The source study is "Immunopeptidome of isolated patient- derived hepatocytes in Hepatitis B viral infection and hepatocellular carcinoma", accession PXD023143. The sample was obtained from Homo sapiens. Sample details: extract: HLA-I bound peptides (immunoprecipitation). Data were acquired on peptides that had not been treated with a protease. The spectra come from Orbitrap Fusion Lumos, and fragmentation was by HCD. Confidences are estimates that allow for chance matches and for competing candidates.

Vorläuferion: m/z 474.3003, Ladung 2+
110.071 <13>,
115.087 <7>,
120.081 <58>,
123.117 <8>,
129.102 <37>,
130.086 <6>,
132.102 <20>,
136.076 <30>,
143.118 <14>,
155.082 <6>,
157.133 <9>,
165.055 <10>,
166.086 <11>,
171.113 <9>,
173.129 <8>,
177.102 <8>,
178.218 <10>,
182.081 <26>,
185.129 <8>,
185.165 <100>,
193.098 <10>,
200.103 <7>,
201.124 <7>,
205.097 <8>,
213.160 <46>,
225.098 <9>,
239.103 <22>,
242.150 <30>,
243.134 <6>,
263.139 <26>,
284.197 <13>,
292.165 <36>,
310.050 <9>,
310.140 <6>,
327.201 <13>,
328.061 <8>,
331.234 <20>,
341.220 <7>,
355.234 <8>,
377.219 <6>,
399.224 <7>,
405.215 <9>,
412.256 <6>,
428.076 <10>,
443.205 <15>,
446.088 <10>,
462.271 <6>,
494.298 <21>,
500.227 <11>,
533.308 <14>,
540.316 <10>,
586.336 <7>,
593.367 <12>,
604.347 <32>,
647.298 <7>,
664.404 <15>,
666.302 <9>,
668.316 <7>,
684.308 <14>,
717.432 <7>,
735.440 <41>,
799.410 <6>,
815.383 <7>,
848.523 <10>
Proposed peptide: VLAAVYKAL (0.99)
PTMs: none
Elemental formula: C46H78N10O11
Monoisotopic mass: 946.5852 Da
Mass error: +0.9 ppm
Residues the ladder does not order: K7-A8
Interpreted peaks:
110.071 <13> "unassigned",
115.087 <7> "unassigned",
120.081 <58> "unassigned",
123.117 <8> "unassigned",
129.102 <37> "unassigned",
130.086 <6> "unassigned",
132.102 <20> "y1",
136.076 <30> "immonium Y",
143.118 <14> "unassigned",
155.082 <6> "unassigned",
157.133 <9> "unassigned",
165.055 <10> "unassigned",
166.086 <11> "unassigned",
171.113 <9> "unassigned",
173.129 <8> "unassigned",
177.102 <8> "unassigned",
178.218 <10> "unassigned",
182.081 <26> "unassigned",
185.129 <8> "y2-18",
185.165 <100> "a2",
193.098 <10> "unassigned",
200.103 <7> "unassigned",
201.124 <7> "unassigned",
205.097 <8> "unassigned",
213.160 <46> "b2",
225.098 <9> "unassigned",
239.103 <22> "unassigned",
242.150 <30> "internal-AAV",
243.134 <6> "unassigned",
263.139 <26> "unassigned",
284.197 <13> "b3",
292.165 <36> "unassigned",
310.050 <9> "unassigned",
310.140 <6> "unassigned",
327.201 <13> "unassigned",
328.061 <8> "unassigned",
331.234 <20> "y3",
341.220 <7> "unassigned",
355.234 <8> "b4",
377.219 <6> "unassigned",
399.224 <7> "unassigned",
405.215 <9> "internal-AAVY",
412.256 <6> "unassigned",
428.076 <10> "unassigned",
443.205 <15> "unassigned",
446.088 <10> "unassigned",
462.271 <6> "internal-AVYK",
494.298 <21> "y4",
500.227 <11> "unassigned",
533.308 <14> "unassigned",
540.316 <10> "unassigned",
586.336 <7> "unassigned",
593.367 <12> "y5",
604.347 <32> "unassigned",
647.298 <7> "unassigned",
664.404 <15> "y6",
666.302 <9> "unassigned",
668.316 <7> "unassigned",
684.308 <14> "unassigned",
717.432 <7> "unassigned",
735.440 <41> "y7",
799.410 <6> "unassigned",
815.383 <7> "unassigned",
848.523 <10> "y8"